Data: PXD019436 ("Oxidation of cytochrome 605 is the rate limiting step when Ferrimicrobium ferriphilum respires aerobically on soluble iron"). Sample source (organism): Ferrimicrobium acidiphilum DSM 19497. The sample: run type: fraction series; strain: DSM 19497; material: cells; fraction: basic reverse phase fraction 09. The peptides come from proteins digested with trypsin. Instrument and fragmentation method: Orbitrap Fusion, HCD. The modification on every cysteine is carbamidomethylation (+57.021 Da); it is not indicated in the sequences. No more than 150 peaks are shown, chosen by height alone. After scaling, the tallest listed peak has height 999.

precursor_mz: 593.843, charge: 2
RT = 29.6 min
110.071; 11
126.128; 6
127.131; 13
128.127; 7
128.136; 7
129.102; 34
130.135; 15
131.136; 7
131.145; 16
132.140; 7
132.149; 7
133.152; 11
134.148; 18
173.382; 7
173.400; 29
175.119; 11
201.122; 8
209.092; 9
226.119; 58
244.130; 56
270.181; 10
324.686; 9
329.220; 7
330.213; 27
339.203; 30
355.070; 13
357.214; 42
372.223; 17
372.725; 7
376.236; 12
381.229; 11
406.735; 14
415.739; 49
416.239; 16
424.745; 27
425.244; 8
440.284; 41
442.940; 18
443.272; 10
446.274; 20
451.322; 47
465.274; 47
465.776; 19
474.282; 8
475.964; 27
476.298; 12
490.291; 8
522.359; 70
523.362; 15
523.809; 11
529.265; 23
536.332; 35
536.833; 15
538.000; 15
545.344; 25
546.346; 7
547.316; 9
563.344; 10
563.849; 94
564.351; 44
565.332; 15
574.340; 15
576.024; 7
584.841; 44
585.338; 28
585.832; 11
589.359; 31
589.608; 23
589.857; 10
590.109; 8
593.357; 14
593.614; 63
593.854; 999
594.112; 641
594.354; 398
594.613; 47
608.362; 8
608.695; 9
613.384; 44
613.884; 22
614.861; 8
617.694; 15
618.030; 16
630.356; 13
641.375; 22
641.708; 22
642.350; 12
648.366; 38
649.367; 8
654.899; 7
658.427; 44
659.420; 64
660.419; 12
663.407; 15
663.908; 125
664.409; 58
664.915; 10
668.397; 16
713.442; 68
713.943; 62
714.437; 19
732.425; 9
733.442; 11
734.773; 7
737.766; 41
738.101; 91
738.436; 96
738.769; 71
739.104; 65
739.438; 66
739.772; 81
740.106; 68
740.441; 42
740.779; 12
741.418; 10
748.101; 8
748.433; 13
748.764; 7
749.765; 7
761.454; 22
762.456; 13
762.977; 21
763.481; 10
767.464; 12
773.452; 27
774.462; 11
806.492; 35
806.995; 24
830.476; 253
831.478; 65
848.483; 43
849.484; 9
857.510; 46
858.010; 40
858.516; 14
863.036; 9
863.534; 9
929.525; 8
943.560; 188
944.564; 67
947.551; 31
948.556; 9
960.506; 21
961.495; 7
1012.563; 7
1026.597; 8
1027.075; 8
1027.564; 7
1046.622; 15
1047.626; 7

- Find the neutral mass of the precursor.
  The value is 1185.671 Da, the product of (m/z − 1.00728) and 2.

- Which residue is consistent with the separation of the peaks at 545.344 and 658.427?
  They sit 113.083 apart, and that matches leucine or isoleucine (L/I) (residue mass 113.084).

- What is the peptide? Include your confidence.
  DKLGDLVTAVR (confidence 99%)

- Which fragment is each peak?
  175.119: y(1)+
446.274: y(4)+
545.344: y(5)+
658.427: y(6)+
773.452: y(7)+
830.476: y(8)+
415.739: y(8)++
943.560: y(9)+
536.332: y(10)++
244.130: b(2)+
357.214: b(3)+
529.265: b(5)+
642.350: b(6)+
741.418: b(7)+
1012.563: b(10)+
406.735: y(8)-H2O++
226.119: b(2)-H2O+
339.203: b(3)-H2O+
329.220: a(3)+
584.841: parent-H2O++
416.239: y(8)++ isotope
536.833: y(10)++ isotope
546.346: y(5)+ isotope
585.338: parent-H2O++ isotope
774.462: y(7)+ isotope
831.478: y(8)+ isotope
944.564: y(9)+ isotope

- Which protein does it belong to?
  Phospho-2-dehydro-3-deoxyheptonate aldolase (aroH1, A0A0D8FY20), residues 330 to 340.

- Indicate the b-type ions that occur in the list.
  b2, b3, b5, b6, b7 and b10.

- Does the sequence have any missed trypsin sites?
  1, namely after K2.

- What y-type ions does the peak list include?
  y1, y4, y5, y6, y7, y8, y9 and y10.